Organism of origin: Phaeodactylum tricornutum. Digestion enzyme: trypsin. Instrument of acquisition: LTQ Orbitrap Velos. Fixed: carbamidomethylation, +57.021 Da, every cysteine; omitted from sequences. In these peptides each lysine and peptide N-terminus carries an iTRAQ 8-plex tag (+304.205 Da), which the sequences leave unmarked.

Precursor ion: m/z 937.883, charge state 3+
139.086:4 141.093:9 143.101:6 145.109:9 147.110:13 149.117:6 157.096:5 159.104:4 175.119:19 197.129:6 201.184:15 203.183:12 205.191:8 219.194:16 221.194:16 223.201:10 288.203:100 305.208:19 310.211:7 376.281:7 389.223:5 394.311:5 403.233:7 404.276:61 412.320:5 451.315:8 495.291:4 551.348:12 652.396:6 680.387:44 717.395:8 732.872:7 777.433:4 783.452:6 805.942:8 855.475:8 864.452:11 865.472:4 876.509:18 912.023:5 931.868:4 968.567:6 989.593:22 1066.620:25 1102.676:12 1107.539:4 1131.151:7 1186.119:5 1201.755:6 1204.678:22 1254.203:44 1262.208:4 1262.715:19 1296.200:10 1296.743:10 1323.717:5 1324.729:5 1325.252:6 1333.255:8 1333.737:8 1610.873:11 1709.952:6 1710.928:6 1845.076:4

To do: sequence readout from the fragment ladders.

A precursor at m/z 937.883 with charge 3+ means a neutral mass of 2810.627 Da.

Reading from the C-terminal end, the y series starts at water plus a proton (19.018):
y1 175.119: +156.101 = R
y2 288.203: +113.084 = L/I
y3 403.233: +115.030 = D
y 717.395: +314.162 = an unassigned stretch
y 864.452: +147.057 = F
y 1296.743: +432.291 = K(+304.21)
y 1610.873: +314.130 = a gap (could be Q + W, in either order)
y 1709.952: +99.079 = V
Step from the final y ion to the whole peptide (MH+): 1101.68 = an unassigned stretch

b-ion ladder, read starting at the N-terminus, from a single proton (1.007):
b1 404.276: +403.269 = V with the terminal +304.21
b2 551.348: +147.072 = F
b3 680.387: +129.039 = E
b4 777.433: +97.046 = P
b5 876.509: +99.076 = V
b6 989.593: +113.084 = L/I
b7 1102.676: +113.083 = L/I
b8 1201.755: +99.079 = V

These singly charged ions give only part of the sequence: VFEPVLLV{314.130}KF{314.162}DLR. L stands for leucine or isoleucine, which have the same mass.

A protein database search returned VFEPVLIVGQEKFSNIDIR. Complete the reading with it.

314.130 = GQE (calculated 314.123)
314.162 = SNI (calculated 314.159)
Calculated mass 2810.616 Da; observed 2810.627 Da.

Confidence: 99%
Peak assignments:
ion	m/z
internal VG	157.096
y1	175.119
internal PV	197.129
y2	288.203
internal PVL	310.211
a1	376.281
y3	403.233
b1	404.276
b2	551.348
a3	652.396
b3	680.387
y6	717.395
b4	777.433
y11^2	805.942
y12^2	855.475
y7	864.452
b5	876.509
y13^2	912.023
precursor-H2O^3	931.868
y14^2	968.567
b6	989.593
y16^2	1066.620
b7	1102.676
y17^2	1131.151
b8	1201.755
y18^2	1204.678
b17-NH3^2	1254.203
b17^2	1262.715
y8	1296.743
y11	1610.873
y12	1709.952